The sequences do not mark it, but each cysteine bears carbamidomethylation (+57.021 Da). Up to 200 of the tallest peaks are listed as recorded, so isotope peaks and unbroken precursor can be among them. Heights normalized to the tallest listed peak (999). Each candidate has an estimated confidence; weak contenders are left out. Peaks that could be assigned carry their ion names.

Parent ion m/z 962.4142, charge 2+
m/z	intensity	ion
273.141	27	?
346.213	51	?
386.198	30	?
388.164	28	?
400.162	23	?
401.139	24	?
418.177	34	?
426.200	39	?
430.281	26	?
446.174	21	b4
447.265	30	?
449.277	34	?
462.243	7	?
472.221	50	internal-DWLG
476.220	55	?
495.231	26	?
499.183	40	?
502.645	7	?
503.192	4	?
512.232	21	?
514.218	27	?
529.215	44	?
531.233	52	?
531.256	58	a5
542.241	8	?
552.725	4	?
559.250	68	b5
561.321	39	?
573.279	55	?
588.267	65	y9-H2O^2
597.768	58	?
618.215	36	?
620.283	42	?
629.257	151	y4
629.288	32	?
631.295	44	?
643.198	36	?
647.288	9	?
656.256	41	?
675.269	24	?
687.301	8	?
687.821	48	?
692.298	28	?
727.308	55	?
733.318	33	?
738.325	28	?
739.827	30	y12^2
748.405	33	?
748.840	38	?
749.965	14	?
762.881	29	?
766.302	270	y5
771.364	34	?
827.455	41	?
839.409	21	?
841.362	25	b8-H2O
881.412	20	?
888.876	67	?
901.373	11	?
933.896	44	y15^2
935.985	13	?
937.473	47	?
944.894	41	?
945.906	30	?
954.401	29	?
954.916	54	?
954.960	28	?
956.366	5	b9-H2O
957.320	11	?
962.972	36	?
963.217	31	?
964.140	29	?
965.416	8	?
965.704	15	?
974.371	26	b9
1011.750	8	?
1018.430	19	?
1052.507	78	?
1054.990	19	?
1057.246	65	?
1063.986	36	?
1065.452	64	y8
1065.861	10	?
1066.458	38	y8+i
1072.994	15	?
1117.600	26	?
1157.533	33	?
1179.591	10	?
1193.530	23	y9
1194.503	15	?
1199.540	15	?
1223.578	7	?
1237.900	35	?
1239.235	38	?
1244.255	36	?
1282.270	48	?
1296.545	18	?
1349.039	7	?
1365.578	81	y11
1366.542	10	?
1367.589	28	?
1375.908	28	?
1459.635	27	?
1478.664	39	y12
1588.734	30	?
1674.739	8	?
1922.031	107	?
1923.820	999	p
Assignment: GSDWLGDQDAIHYMCR - near certain
PTMs: only the fixed ones
Bond coverage: 8 of 15
Source protein: Succinate dehydrogenase [ubiquinone] flavoprotein subunit, mitochondrial (CHLRE_14g619133v5, A8HP06)
Measured neutral mass: 1922.814 Da
Order taken from the database: S2-W4, G6-D7, A10-I11, Y13-R16

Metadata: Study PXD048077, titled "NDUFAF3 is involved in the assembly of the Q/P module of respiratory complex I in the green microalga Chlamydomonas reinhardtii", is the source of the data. The biological source of the sample is Chlamydomonas reinhardtii. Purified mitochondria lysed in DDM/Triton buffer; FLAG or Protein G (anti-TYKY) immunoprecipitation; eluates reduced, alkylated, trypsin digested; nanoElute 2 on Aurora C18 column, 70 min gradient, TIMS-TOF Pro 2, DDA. Sample conditions: material: purified mitochondria; extract: immunoprecipitation eluate. Proteolysis was carried out with trypsin. Data acquired on Q Exactive.